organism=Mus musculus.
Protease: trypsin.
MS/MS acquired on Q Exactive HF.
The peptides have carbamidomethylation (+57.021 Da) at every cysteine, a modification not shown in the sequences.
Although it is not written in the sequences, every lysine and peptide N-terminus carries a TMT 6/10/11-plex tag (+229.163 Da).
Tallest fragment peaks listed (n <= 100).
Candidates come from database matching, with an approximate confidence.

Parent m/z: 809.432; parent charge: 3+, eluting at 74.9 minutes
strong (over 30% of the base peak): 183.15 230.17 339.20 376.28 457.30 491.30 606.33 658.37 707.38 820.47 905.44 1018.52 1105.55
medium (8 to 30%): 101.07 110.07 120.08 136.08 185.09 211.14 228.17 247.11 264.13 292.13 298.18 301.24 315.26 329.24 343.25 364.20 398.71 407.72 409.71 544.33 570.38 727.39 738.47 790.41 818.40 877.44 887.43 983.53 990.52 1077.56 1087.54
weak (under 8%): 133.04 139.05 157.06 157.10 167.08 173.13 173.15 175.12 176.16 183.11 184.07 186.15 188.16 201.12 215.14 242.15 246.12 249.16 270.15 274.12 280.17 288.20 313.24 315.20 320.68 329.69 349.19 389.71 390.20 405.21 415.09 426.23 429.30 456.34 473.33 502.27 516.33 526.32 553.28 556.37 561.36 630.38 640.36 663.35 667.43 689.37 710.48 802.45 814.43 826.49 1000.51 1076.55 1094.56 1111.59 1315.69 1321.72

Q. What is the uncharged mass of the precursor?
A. Multiplying (m/z − 1.00728) by 3 gives a neutral mass of 2425.274 Da.

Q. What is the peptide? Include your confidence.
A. VQSNCSLSPIQYLTDDK (near certain, 99%)

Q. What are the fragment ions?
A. 101.07 [immonium Q] | 133.04 [immonium C(cam)] | 136.08 [immonium Y] | 157.10 [SP-CO internal] | 167.08 [SP-H2O internal] | 173.13 [SL-CO internal] | 183.11 [SL-H2O internal] | 183.15 [PI-CO internal] | 185.09 [SP internal] | 201.12 [SL internal] | 211.14 [PI internal] | 215.14 [LT internal] | 230.17 [whole tag] | 242.15 [IQ internal] | 264.13 [QY-CO internal] | 280.17 [LSP-H2O internal] | 292.13 [QY internal] | 298.18 [LSP internal] | 301.24 [a1+] | 329.24 [b1+] | 339.20 [PIQ internal] | 376.28 [y1+] | 405.21 [IQY internal] | 426.23 [SPIQ internal] | 429.30 [a2+] | 457.30 [b2+] | 491.30 [y2+] | 502.27 [PIQY internal] | 516.33 [a3+] | 526.32 [b3-H2O+] | 544.33 [b3+] | 606.33 [y3+] | 630.38 [a4+] | 640.36 [b4-H2O+] | 658.37 [b4+] | 689.37 [y4-H2O+] | 707.38 [y4+] | 790.41 [a5+] | 802.45 [y5-H2O+] | 818.40 [b5+] | 820.47 [y5+] | 877.44 [a6+] | 887.43 [b6-H2O+] | 905.44 [b6+] | 983.53 [y6+] | 990.52 [a7+] | 1000.51 [b7-H2O+] | 1018.52 [b7+] | 1077.56 [a8+] | 1087.54 [b8-H2O+] | 1094.56 [y7-NH3+] | 1105.55 [b8+] | 1111.59 [y7+] | 1315.69 [b10+] | 1321.72 [y9+]

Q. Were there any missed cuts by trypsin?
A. It has none.

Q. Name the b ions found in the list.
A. b1, b2, b3, b4, b5, b6, b7, b8 and b10.

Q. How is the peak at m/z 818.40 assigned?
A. You are looking at b5+ at m/z 818.40, which corresponds to the first 5 residues (VQSNC), charge 1+.